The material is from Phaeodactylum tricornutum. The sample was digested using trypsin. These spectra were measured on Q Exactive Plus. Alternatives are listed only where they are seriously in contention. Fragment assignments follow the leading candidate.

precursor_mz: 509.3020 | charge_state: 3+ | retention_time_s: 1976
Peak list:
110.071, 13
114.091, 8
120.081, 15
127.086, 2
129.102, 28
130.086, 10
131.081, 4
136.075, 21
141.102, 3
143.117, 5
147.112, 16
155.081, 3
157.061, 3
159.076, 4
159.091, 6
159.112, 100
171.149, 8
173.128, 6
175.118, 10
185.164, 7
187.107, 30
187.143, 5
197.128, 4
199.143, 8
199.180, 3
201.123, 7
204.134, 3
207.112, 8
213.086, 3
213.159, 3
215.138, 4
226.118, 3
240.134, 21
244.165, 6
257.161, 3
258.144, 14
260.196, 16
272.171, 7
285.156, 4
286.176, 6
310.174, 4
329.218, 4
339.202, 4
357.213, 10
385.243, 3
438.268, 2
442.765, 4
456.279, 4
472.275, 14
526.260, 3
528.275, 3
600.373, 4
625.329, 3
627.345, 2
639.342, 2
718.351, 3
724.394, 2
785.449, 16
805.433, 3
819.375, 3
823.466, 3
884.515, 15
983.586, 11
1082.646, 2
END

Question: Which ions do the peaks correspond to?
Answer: y1-H2O+ (129.102), y1-NH3+ (130.086), internal AS-CO (131.081), y1+ (147.112), internal AS (159.076), a2+ (159.112), internal VV-CO (171.149), b2+ (187.107), internal VV (199.143), internal PD (213.086), b3-H2O+ (240.134), internal QK (257.161), b3+ (258.144), y2+ (260.196), internal VGQ (285.156), internal SVV (286.176), y3-H2O+ (357.213), internal SVVV (385.243), y8++ (442.765), y4+ (472.275), y5+ (600.373), y7+ (785.449), y8+ (884.515), y9+ (983.586), y10+ (1082.646)

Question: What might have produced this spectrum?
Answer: SVASVVVVGQKPDIK - 0.95

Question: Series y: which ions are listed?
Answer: y1, y2, y4, y5, y7, y8, y9 and y10.

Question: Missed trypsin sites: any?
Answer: No missed sites.